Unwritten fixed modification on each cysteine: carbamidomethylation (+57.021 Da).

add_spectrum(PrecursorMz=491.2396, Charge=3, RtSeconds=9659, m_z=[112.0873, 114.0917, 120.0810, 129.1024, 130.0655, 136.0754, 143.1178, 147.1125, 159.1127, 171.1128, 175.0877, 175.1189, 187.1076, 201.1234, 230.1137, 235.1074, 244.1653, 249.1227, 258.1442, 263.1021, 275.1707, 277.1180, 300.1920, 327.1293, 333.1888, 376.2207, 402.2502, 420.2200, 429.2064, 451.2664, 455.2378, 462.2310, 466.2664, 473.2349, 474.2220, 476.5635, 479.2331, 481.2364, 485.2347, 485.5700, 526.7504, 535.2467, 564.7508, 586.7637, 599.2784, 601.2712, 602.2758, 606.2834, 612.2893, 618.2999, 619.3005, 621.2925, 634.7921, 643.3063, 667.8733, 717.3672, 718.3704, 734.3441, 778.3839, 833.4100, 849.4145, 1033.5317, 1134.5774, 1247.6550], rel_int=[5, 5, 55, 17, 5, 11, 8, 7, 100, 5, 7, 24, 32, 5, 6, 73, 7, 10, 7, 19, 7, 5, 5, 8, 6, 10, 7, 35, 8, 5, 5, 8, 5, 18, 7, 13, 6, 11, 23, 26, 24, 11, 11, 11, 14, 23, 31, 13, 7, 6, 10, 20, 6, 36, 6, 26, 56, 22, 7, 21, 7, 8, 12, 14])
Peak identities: no ion series assigned
First choice: none found
Precursor neutral mass: 1470.697 Da

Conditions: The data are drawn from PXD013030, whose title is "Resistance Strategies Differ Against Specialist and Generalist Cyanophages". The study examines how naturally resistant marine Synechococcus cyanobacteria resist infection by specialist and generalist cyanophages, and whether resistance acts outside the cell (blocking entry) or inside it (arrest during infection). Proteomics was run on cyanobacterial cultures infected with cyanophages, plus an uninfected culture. Recorded for this sample: organism: Synechococcus; treatment: cyanophage infection. The sample was digested using trypsin. MS/MS on Q Exactive, fragmentation by HCD.